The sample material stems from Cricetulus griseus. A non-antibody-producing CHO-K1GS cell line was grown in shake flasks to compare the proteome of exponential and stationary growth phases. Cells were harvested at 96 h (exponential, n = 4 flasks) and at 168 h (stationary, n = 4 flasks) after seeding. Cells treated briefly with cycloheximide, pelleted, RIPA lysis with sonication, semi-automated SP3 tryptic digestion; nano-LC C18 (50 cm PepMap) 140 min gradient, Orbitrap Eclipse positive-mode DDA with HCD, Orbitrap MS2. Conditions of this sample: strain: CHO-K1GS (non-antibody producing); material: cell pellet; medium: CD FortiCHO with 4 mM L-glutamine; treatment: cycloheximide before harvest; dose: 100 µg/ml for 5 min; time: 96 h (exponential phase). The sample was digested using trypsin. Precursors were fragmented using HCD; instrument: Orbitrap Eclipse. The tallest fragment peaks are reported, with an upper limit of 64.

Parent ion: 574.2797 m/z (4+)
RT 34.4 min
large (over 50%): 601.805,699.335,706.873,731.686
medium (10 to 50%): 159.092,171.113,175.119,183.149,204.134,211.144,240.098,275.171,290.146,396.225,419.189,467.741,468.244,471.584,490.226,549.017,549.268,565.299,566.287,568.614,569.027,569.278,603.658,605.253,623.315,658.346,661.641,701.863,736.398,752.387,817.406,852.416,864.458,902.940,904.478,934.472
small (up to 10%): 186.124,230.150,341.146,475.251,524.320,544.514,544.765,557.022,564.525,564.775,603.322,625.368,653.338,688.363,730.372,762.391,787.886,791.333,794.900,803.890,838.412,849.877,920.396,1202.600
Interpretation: TPLQRPQRPQEGDWDAEDR 99%
Mods: none | Formula: C96H148N32O34 | Calculated monoisotopic mass: 2293.0836 Da | Error: +2.7 ppm | Explained intensity: 39% | Bond coverage: 10 of 18 | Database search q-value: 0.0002
Labelled peaks:
175.119: y1
290.146: y2
419.189: y3
490.226: y4
605.253: y5
791.333: y6
849.877: y14++
661.641: y16+++
699.335: y17+++
731.686: y18+++
549.017: y18++++
752.387: b13++
902.940: b15++
171.113: a2
159.092: imm W
549.268: y18++++ isotope
Probable co-eluting peptide: EQTKPGLQPLAGEKENVAEAGK (4+, m/z 574.31): y2 204.134, y3 275.171, y5 475.251, y7 688.363, y8 817.406, y12 1202.600